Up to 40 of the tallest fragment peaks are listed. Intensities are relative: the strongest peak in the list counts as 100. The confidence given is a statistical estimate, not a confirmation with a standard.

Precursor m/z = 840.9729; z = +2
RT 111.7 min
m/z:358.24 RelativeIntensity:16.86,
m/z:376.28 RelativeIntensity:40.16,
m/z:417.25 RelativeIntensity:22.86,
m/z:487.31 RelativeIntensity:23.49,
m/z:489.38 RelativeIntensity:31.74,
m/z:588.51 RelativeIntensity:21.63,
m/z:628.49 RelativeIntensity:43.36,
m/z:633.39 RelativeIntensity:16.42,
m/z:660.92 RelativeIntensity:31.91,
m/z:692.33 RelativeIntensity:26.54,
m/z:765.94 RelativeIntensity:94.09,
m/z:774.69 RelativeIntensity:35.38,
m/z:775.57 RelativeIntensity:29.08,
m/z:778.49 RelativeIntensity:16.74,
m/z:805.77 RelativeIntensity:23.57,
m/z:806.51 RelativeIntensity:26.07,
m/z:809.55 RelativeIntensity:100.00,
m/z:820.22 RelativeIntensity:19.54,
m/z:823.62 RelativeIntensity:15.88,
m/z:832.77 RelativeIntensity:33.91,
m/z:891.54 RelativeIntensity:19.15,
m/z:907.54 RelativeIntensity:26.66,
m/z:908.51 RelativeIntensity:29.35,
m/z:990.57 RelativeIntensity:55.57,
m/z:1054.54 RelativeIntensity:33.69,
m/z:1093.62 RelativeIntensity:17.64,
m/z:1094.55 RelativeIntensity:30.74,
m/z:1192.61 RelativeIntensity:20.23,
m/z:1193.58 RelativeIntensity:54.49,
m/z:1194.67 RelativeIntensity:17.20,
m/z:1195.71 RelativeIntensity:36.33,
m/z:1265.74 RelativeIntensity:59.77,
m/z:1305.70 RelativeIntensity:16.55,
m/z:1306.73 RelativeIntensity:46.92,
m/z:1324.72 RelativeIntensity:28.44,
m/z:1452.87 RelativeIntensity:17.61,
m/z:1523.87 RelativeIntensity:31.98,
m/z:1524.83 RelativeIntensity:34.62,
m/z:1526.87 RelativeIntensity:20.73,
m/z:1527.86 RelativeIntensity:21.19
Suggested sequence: [+229.1629]-QEYQEWVIK[+229.1629]
Match confidence: 0.99
PTMs: a TMT 6/10/11-plex tag on the N-terminus and a TMT 6/10/11-plex tag on K9
Molecular formula: C73[13C]8H123N15[15N]2O21
Monoisotopic mass: 1679.9289 Da
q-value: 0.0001
Protein match: Ferry endosomal RAB5 effector complex subunit 3 (FERRY3, Q9NQ89)
Protein's organism: Homo sapiens
Peak assignments:
358.24	b1
376.28	y1
487.31	b2
489.38	y2
588.51	y3
633.39	b3-NH3
774.69	y4
778.49	b4
907.54	b5
1093.62	b6
1192.61	b7
1194.67	y7
1305.70	b8
1306.73	y8-NH3

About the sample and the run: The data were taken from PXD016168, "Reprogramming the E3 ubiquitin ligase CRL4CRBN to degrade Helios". Sample source (organism): Homo sapiens. Sample conditions: run type: fraction series; strain: Jurkat; material: cells; health: T-cell acute lymphoblastic leukemia cell line; time: 4 hours; tmt channels: vehicle (DMSO) x3, ALV1 1 µM, ALV2 1 µM; fraction: 8. Proteolysis was carried out with trypsin. These are CID spectra acquired on Orbitrap Fusion Lumos. Low-resolution MS/MS; allow 0.5 m/z on fragment masses.